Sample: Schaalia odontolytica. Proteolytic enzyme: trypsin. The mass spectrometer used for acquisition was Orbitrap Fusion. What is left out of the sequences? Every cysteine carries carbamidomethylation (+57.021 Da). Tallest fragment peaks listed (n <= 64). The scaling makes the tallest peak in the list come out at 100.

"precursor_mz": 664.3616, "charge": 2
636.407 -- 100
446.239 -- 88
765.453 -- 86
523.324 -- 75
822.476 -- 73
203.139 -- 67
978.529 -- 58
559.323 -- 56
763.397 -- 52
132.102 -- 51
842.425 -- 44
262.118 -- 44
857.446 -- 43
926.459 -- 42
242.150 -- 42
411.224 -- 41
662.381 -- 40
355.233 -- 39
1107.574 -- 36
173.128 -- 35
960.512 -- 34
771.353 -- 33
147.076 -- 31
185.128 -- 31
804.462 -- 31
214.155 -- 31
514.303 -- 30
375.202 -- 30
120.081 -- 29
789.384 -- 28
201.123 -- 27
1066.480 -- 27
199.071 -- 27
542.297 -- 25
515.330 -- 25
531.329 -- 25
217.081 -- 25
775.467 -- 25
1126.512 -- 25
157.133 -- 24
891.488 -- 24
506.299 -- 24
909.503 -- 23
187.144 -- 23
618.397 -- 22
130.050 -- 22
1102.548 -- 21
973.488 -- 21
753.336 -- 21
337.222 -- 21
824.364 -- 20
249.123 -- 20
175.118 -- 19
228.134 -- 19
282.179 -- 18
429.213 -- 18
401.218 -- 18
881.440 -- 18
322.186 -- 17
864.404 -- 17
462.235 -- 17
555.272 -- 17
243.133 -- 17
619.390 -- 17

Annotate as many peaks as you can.
y1 132.102, y2 203.139, y10 973.488, b2 242.150, b3 355.233, b5 523.324, b6 636.407, b7 765.453, b8 822.476, b9 909.503, y2-H2O 185.128, b3-H2O 337.222, b5-NH3 506.299, b6-H2O 618.397, b8-H2O 804.462, b9-H2O 891.488, b10-H2O 978.529, b11-H2O 1107.574, a2 214.155, int. LPA 282.179, int. PAIE 411.224

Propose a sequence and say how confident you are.
1. QILPAIEGSSEAL - 0.99

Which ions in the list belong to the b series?
b2, b3, b5, b6, b7, b8 and b9.